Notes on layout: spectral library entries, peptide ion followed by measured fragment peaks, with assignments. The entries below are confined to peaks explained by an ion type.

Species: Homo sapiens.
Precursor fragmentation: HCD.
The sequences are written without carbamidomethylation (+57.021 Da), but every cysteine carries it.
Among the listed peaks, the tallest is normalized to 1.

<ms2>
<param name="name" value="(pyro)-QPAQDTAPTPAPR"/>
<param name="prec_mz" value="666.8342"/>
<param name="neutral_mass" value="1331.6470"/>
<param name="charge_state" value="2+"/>
<mz_array>101.071 175.119 181.097 200.103 209.092 217.082 244.093 252.135 272.172 280.129 297.156 315.130 319.685 343.207 380.194 408.188 416.177 440.262 506.188 518.265 523.215 541.311 606.252 620.354 624.262 638.362 657.826 677.288 695.298 709.398 810.446 907.468 925.475 1036.508 1124.566</mz_array>
<intensity_array>0.03 0.05 0.04 0.16 0.06 0.02 0.04 0.04 0.19 0.02 0.12 0.08 0.02 0.02 0.05 0.13 0.02 0.28 0.02 0.03 0.10 0.04 0.26 0.05 0.15 1.00 0.02 0.13 0.03 0.26 0.24 0.03 0.26 0.02 0.02</intensity_array>
<ion>"immonium Q" "y1" "a2" "internal AQ" "b2" "internal DT" "internal QD" "a3" "y2" "b3" "internal PAQ" "internal AQD" "y6^2" "y3" "a4" "b4" "internal AQDT" "y4" "b5-17" "y10-18^2" "b5" "y5" "b6-18" "y6-18" "b6" "y6" "prec-18^2" "b7-18" "b7" "y7" "y8" "y9-18" "y9" "y10-17" "y11"</ion>
</ms2>
Posterior probability: 99%

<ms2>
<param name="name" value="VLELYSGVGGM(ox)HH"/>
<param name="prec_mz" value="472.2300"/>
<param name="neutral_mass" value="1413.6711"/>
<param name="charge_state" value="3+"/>
<mz_array>110.072 136.076 156.077 185.165 213.160 275.125 277.610 293.136 342.202 356.219 480.703 490.216 497.192 554.214 646.307 653.281 710.301 733.335 797.336 896.404 960.398</mz_array>
<intensity_array>0.32 1.00 0.18 0.74 0.33 0.14 0.14 0.09 0.13 0.11 0.07 0.36 0.10 0.78 0.16 0.10 0.29 0.27 0.46 0.16 0.20</intensity_array>
<ion>"immonium H" "immonium Y" "y1" "a2" "b2" "y2-18" "y5^2" "y2" "b3" "internal LEL" "y9^2" "y5-64" "y4" "y5" "y7-64" "y6" "y7" "y8-64" "y8" "y9-64" "y9"</ion>
</ms2>
Posterior probability: 99%

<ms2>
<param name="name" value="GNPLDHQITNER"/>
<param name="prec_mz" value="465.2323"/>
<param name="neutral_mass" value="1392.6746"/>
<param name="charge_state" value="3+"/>
<mz_array>101.071 110.072 144.077 155.045 172.072 175.119 183.150 211.144 225.099 252.097 253.093 304.160 326.172 366.174 371.695 381.152 408.211 418.203 449.232 463.228 498.232 506.745 519.252 554.275 554.774 563.284 591.290 602.808 603.302 611.812 632.339 743.379 760.395 897.461 1012.477</mz_array>
<intensity_array>0.12 0.26 0.10 0.52 0.55 0.28 0.33 0.04 0.05 0.04 0.21 0.08 0.11 0.04 0.11 0.05 0.51 0.17 0.27 0.11 0.11 0.30 0.73 0.05 0.11 0.30 0.18 0.09 0.16 1.00 0.53 0.09 0.39 0.18 0.16</intensity_array>
<ion>"immonium Q" "immonium H" "a2" "b2-17" "b2" "y1" "internal PL-28" "internal PL" "internal DH-28" "b3-17" "internal DH" "y2" "internal PLD" "internal LDH" "y6-18^2" "internal DHQ" "y10^3" "y3" "y7^2" "internal PLDH" "y8-17^2" "y8^2" "y4" "y9-18^2" "y9-17^2" "y9^2" "internal PLDHQ" "y10-18^2" "y10-17^2" "y10^2" "y5" "y6-17" "y6" "y7" "y8"</ion>
</ms2>
Posterior probability: 99%

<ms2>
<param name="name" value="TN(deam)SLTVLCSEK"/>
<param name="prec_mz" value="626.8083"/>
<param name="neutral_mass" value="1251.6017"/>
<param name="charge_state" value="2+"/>
<mz_array>102.055 129.102 130.086 147.112 173.129 189.086 199.071 201.124 203.067 215.140 217.081 258.144 286.104 304.114 363.188 399.188 523.217 617.797 636.298 735.369 836.418 949.501 1036.527 1151.559</mz_array>
<intensity_array>0.20 0.68 0.20 0.43 0.15 0.13 0.16 0.19 0.08 0.09 0.43 0.16 0.30 0.30 0.21 0.21 0.34 0.16 0.60 0.47 1.00 0.38 0.14 0.08</intensity_array>
<ion>"immonium E" "y1-18" "y1-17" "y1" "internal SL-28" "a2" "b2-18" "internal SL" "internal N(deam)S" "internal LT" "b2" "y2-18" "b3-18" "b3" "y3" "b4-18" "y4" "prec-18^2" "y5" "y6" "y7" "y8" "y9" "y10"</ion>
</ms2>
Posterior probability: 99%